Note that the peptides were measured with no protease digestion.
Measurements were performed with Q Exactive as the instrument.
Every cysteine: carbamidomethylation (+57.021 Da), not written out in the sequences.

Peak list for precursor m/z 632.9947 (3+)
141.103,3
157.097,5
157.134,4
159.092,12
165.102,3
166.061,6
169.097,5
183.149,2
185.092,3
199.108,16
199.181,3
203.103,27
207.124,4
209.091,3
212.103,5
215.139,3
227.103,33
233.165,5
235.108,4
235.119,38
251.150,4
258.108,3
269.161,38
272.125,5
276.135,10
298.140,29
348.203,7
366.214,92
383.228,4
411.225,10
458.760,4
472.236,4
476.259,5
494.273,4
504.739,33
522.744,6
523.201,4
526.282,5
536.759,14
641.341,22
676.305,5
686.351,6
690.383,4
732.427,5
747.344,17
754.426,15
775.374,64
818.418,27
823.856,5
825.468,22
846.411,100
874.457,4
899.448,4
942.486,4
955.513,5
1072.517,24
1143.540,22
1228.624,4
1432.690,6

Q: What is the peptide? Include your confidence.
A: VGGERFEAPEALFQPHL, probability 99%

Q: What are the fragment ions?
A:
269.161 y2
366.214 y3
494.273 y4
641.341 y5
754.426 y6
825.468 y7
526.282 y9++
899.448 y16++
157.097 b2
775.374 b7
846.411 b8
472.236 b9++
536.759 b10++
1143.540 b11
251.150 y2-H2O
348.203 y3-H2O
476.259 y4-H2O
818.418 a8
141.103 int(AP-CO)
169.097 int(AP)
199.108 int(PE-CO)
207.124 int(PH-CO)
209.091 int(PE-H2O)
227.103 int(PE)
235.119 int(PH)
276.135 int(FQ)
298.140 int(EAP)
411.225 int(PEAL)
686.351 int(PEALFQ)